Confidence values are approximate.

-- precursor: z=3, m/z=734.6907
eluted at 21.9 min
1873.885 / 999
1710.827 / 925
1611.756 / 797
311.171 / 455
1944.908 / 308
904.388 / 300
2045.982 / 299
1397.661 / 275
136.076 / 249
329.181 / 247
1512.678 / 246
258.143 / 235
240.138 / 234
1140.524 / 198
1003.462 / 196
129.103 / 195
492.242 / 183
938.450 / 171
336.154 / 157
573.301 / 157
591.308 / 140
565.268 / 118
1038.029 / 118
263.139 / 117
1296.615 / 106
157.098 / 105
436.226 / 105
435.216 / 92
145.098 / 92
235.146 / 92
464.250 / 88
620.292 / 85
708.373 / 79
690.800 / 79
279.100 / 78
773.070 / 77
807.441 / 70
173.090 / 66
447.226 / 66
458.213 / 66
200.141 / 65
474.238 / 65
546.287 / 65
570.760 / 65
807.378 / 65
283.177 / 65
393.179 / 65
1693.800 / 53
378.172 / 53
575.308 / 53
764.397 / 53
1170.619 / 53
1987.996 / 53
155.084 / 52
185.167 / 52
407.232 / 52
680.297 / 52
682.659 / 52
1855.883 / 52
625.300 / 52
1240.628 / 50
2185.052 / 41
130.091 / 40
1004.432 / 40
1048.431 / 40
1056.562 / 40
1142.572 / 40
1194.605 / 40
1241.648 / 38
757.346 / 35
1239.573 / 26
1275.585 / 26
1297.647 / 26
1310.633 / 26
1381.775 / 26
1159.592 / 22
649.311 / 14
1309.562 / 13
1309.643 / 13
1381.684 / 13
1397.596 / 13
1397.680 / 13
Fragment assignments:
  1873.89 y17
  1710.83 y16
  1611.76 y15
  311.17 b4-H2O
  1944.91 y18
  904.39 y8
  2045.98 y19
  1397.66 y13
  136.08 Imm-Y
  329.18 b4
  1512.68 y14
  258.14 b3
  240.14 b3-H2O
  1140.52 y10
  1003.46 y9
  129.10 a2
  492.24 b5
  336.15 int TAY
  573.30 b6-H2O
  591.31 b6
  565.27 y5
  263.14 int YV
  1296.62 y12
  157.10 b2
  436.23 y4
  145.10 int TA-CO
  464.25 a5
  620.29 y11++
  173.09 int TA
  474.24 b5-H2O
  570.76 y10++
  1693.80 y16-NH3
  680.30 y6
  682.66 y19+++
  1855.88 y17-H2O
  1239.57 y11
Match: GVTAYVVDTGVHVSHDEFGGR - 99%
Modifications: none
Molecular formula: C96H144N28O32
Calculated monoisotopic mass: 2201.0501 Da
Matched intensity: 77%
Cleavages seen: 15 of 20
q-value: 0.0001
Residues whose order the peaks leave open: G1-V2, S14-H15, F18-R21

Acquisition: Experimental condition: organism: Schwanniomyces etchellsii; strain: CECT 11406; material: yeast cells. Enzyme used for proteolysis: trypsin. These spectra were measured on TripleTOF 6600+.